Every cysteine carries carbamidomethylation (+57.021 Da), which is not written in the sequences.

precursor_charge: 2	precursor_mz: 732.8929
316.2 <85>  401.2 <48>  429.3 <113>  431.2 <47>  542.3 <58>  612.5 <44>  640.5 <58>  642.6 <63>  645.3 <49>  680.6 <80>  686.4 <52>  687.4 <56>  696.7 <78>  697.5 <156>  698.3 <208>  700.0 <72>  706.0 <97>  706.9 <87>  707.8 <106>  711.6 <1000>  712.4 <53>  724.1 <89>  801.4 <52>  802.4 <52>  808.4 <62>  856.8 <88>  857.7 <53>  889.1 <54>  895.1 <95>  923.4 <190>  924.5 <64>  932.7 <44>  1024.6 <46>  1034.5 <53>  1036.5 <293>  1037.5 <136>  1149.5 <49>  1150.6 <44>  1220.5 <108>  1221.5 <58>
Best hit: MIAIIDYDVGNLK
Match confidence: near certain, 99%
Modified residues: none | Formula: C66H109N15O20S | Error: +1.3 ppm | Intensity explained: 37% | Backbone bonds with an ion: 7 of 12 | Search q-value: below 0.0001
Annotated peaks:
- y4, 431.2
- y6, 645.3
- y7, 808.4
- y8, 923.4
- y9, 1036.5
- y10, 1149.5
- y11, 1220.5
- b3, 316.2
- b4, 429.3
- b5, 542.3
- b9, 1034.5
- a4, 401.2
- p-H2O²⁺, 724.1
- y8 isotope, 924.5
- y9 isotope, 1037.5
- y10 isotope, 1150.6
- y11 isotope, 1221.5

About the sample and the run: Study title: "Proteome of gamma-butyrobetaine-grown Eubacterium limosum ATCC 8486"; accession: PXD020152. Sample organism: Eubacterium limosum. Conditions of this sample: strain: ATCC 8486; genome: CP019962.1; material: cells; treatment: gamma-butyrobetaine as growth substrate; dose: 50 mM; medium: defined anaerobic low salt medium. Proteins were subjected to digestion with trypsin. Measured on Orbitrap Fusion. Low-resolution MS/MS; allow 0.5 m/z on fragment masses.